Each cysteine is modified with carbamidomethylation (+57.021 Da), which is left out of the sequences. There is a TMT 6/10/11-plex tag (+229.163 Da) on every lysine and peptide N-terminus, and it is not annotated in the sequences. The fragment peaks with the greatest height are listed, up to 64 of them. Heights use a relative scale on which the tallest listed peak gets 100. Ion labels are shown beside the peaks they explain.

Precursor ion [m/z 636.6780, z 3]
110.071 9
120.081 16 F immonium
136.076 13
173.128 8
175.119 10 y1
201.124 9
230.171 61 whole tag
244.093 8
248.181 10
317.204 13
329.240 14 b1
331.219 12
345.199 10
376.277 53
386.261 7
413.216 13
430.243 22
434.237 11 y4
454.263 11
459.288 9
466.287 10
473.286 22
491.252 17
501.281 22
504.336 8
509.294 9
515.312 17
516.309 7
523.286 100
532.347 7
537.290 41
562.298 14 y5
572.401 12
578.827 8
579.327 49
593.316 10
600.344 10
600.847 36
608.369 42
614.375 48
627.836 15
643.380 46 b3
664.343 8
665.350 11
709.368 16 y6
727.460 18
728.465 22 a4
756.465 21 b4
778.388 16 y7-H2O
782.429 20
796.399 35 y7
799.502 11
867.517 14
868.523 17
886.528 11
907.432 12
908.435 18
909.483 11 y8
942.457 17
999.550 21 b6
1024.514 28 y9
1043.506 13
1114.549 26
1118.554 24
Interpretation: VWQLQDLSFQTASR [0.99]
PTMs: only the fixed ones
Chemical formula: C83[13C]4H135N22[15N]O25
Calculated mass: 1907.0104 Da
Precursor mass error: +0.9 ppm
Share of listed intensity explained: 27%
Cleavages seen: 10 of 13
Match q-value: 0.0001
Species: Felis catus
Order not fixed by the main ion series: W2-Q3, T11-S13

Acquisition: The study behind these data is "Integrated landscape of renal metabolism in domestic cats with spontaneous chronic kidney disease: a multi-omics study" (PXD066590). Sampled organism(s): Felis catus. Cleavage enzyme: trypsin. Analysis was carried out on Orbitrap Fusion Lumos.